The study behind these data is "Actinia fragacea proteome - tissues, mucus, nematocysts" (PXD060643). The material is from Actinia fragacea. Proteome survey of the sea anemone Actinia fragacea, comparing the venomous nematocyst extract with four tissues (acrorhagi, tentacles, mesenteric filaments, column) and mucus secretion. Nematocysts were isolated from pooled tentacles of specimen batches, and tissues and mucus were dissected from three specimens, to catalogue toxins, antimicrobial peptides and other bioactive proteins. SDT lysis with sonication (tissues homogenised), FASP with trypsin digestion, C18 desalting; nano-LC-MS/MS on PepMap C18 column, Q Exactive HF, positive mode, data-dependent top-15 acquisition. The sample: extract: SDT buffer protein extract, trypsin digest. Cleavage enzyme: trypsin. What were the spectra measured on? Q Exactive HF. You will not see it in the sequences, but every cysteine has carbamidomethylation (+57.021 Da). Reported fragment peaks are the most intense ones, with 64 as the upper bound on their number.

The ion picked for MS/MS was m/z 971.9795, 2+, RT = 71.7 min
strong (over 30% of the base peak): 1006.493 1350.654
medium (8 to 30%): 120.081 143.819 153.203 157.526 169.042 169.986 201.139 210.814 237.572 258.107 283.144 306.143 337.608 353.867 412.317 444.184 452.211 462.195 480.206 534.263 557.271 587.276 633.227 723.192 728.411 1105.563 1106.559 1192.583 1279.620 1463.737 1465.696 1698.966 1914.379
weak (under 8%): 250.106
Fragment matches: 534.263 [y4]; 1006.493 [y8]; 1105.563 [y9]; 1192.583 [y10]; 1279.620 [y11]; 1350.654 [y12]; 1463.737 [y13]; 480.206 [b5]; 258.107 [b3-H2O]; 462.195 [b5-H2O]; 452.211 [a5]; 306.143 [internal TGF]; 587.276 [internal PEFVN]; 120.081 [immonium F]; 1106.559 [y9 isotope]
Suggested sequence: SSTGFIASSVPEFVNSWK [0.90]
Chemical formula: C89H131N21O28 | Error: -1.4 ppm | Source protein: Mucin-5AC-like (LOC116293413, A0A6P8HLS4) | Residues: 1558-1575 | Observed mass: 1941.944 Da | Specificity: one end was not made by the enzyme | Order taken from the database: S1-F5, P11-V14, N15-K18